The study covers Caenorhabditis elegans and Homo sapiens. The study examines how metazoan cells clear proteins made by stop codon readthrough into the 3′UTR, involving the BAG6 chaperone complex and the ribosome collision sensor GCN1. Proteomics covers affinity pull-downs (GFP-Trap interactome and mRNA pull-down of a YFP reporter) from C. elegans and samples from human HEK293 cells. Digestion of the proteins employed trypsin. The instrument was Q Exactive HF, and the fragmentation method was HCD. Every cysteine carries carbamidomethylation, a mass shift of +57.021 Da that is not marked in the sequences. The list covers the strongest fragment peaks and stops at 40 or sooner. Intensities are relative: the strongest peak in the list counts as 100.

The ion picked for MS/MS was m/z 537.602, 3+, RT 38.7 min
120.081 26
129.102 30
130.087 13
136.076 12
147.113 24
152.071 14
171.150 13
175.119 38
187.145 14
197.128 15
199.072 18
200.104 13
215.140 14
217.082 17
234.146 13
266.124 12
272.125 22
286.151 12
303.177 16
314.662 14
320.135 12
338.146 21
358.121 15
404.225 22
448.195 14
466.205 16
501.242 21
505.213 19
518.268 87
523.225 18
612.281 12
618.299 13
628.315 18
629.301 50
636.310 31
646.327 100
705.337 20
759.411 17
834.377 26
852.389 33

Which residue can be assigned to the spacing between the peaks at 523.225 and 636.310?
The gap comes to 113.085. The residue that fits is leucine or isoleucine (L/I), residue mass 113.084.

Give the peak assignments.
y1 at 175.119, int(SE-H2O) at 199.072, int(SE) at 217.082, int(HQ) at 266.124, y2-NH3 at 286.151, y2 at 303.177, y5-H2O^2 at 314.662, b3-H2O at 320.135, b3 at 338.146, y3 at 404.225, b4-H2O at 448.195, b4 at 466.205, y4-NH3 at 501.242, b5-H2O at 505.213, y4 at 518.268, b5 at 523.225, b6-H2O at 618.299, y5-H2O at 628.315, y5-NH3 at 629.301, b6 at 636.310, y5 at 646.327, b7-H2O at 705.337, y6 at 759.411, b8-H2O at 834.377, b8 at 852.389

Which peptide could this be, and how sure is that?
1) EAHQGLSEIQNTQR - 0.99